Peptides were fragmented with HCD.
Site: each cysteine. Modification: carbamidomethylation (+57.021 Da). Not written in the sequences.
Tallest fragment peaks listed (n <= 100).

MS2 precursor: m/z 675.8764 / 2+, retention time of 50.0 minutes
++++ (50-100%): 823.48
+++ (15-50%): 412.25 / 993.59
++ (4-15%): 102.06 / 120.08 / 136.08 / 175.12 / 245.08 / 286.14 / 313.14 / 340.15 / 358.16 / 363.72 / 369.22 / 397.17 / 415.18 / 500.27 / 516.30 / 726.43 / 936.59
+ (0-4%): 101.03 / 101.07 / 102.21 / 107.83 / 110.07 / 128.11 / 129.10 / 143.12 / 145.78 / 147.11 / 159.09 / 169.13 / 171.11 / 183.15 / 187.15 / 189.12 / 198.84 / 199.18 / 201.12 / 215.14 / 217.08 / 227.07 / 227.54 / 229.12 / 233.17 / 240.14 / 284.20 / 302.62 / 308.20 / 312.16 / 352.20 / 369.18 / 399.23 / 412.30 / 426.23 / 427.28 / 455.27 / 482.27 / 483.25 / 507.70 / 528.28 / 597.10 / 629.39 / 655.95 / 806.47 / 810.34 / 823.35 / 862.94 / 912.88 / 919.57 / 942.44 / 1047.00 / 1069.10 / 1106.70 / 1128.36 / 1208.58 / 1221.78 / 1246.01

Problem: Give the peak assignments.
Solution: 175.12 = y_1+ +R, 369.22 = y_3+ +PP, 726.43 = y_6+ +PLF, 363.72 = y_6++, 823.48 = y_7+ +P, 412.25 = y_7++, 993.59 = y_9+ +GL, 245.08 = b_2+ +ED, 358.16 = b_3+ +L, 415.18 = b_4+ +G, 352.20 = y_3-NH3+, 227.07 = b_2-H2O+, 340.15 = b_3-H2O+, 397.17 = b_4-H2O+, 102.06 = a_1+, 217.08 = a_2+, 143.12 = int LG-CO, 171.11 = int LG, 201.12 = int DL-CO, 229.12 = int DL, 284.20 = int LGL, 286.14 = int DLG, 308.20 = int LPP, 399.23 = int DLGL, 455.27 = int PPLF, 120.08 = imm. F

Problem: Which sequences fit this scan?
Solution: EDLGLPPLFPPR (almost certain)